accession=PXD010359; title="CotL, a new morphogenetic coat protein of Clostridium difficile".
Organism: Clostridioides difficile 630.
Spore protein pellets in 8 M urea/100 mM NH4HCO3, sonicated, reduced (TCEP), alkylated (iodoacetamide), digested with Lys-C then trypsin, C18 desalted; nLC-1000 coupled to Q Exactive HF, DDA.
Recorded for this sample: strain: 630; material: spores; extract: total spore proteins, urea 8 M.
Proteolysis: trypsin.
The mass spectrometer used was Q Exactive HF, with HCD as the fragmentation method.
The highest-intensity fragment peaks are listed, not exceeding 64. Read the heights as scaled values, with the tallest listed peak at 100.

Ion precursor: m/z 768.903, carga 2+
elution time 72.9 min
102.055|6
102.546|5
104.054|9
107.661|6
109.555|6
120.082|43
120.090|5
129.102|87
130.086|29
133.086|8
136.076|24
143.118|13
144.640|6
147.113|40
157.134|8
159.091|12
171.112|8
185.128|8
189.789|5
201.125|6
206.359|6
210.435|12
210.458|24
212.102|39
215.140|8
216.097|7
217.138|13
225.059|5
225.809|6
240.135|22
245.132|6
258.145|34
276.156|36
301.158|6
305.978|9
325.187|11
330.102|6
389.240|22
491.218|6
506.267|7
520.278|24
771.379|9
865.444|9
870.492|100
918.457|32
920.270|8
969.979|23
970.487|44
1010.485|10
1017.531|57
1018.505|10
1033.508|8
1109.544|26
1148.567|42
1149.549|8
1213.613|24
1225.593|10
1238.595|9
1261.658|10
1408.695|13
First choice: KGLEVDEFVMIEK 99%
Molecular formula: C69H113N15O22S
Share of listed intensity explained: 54%
Backbone bonds with an ion: 10 of 12
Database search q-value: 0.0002
Organism: Clostridioides difficile
Neutral mass: 1535.791 Da
Stretches of unproven order: G2-L3, D6-E7
Marked peaks:
102.055  imm(E)
104.054  imm(M)
120.082  imm(F)
129.102  y_1-18
130.086  y_1-17
143.118  internal GL-28
147.113  y_1
171.112  internal GL
217.138  internal MI-28
245.132  internal MI
258.145  y_2-18
276.156  y_2
389.240  y_3
491.218  internal VDEF
520.278  y_4
771.379  b_7
918.457  b_8
1010.485  y_8
1017.531  b_9
1109.544  y_9
1148.567  b_10
1238.595  y_10
1261.658  b_11
1408.695  y_12